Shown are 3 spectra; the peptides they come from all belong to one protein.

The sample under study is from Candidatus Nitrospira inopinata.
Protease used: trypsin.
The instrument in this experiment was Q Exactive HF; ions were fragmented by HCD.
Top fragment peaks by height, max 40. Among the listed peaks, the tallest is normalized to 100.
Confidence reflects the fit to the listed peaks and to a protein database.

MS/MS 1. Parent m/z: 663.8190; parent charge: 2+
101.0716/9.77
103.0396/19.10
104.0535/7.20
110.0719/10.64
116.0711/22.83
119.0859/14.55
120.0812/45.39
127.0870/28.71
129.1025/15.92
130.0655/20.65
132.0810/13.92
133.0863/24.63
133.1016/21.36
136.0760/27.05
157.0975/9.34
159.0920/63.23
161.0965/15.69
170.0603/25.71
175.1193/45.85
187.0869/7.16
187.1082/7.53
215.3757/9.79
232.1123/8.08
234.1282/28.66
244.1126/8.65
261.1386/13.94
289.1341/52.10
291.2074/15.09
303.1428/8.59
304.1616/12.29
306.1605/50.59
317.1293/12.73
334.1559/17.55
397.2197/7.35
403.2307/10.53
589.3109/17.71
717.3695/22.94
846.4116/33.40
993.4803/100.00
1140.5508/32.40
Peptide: WFFEQWVER
Confidence: 99%
Other possibilities: n/a
Peak identities: 993.4803 (y7), 159.0920 (imm. W), 306.1605 (a2), 175.1193 (y1), 120.0812 (imm. F), 846.4116 (y6), 1140.5508 (y8), 717.3695 (y5), 589.3109 (y4), 334.1559 (b2), 304.1616 (y2), 403.2307 (y3), 101.0716 (imm. Q)

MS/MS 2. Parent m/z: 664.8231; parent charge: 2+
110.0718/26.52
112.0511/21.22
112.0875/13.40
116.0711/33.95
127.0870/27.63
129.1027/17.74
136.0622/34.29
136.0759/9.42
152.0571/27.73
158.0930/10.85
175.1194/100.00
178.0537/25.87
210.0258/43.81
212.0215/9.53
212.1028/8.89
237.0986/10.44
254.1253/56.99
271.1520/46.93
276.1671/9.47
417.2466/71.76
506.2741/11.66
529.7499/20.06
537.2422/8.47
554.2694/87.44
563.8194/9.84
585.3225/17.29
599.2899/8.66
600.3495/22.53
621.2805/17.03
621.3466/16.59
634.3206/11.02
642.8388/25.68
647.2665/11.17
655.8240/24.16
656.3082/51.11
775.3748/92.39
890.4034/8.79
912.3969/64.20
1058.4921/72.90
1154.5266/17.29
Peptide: NRPADWGDIER
Confidence: 99%
Other possibilities: n/a
Peak identities: 175.1194 (y1), 775.3748 (y6), 554.2694 (b5), 1058.4921 (y9), 417.2466 (y3), 912.3969 (b8), 254.1253 (b2-NH3), 656.3082 (precursor-NH3(2+)), 271.1520 (b2), 529.7499 (y9(2+)), 1154.5266 (b10), 112.0875 (imm. R-NH3), 158.0930 (y1-NH3), 890.4034 (y7), 599.2899 (y10-NH3(2+)), 537.2422 (b5-NH3)

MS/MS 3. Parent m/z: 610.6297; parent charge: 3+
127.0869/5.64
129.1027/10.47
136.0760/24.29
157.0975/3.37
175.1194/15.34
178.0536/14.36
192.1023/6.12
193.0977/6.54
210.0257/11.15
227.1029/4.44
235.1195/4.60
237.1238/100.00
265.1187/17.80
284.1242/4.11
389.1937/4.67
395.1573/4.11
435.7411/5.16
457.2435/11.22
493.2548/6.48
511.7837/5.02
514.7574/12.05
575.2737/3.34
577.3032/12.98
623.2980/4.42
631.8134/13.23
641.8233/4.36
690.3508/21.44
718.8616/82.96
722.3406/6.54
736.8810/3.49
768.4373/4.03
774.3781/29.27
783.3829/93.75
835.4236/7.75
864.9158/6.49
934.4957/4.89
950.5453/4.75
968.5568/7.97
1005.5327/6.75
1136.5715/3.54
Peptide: TYEGPEMAVLFTC[Carbamidomethyl]RR
Confidence: 99%
Other possibilities: n/a
Peak identities: 237.1238 (a2), 783.3829 (y13(2+)), 718.8616 (y12(2+)), 774.3781 (y13-H2O(2+)), 136.0760 (imm. Y), 690.3508 (y11(2+)), 265.1187 (b2), 175.1194 (y1), 577.3032 (y9(2+)), 835.4236 (y6-NH3), 1005.5327 (y8-NH3), 722.3406 (y5-NH3), 864.9158 (y14(2+)), 511.7837 (y8(2+)), 934.4957 (y7-NH3), 227.1029 (int(PE)), 641.8233 (y10(2+)), 284.1242 (int(EGP)), 1136.5715 (y9-NH3), 575.2737 (y4-NH3)

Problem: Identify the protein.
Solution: Putative Peptidase M (NITINOP_1162, A0A0S4KS37).

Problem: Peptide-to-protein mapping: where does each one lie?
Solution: NRPADWGDIER (472-482), WFFEQWVER (494-502), TYEGPEMAVLFTCRR (696-710).

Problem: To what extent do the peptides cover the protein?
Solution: Coverage: 35 of 773 residues, 5%.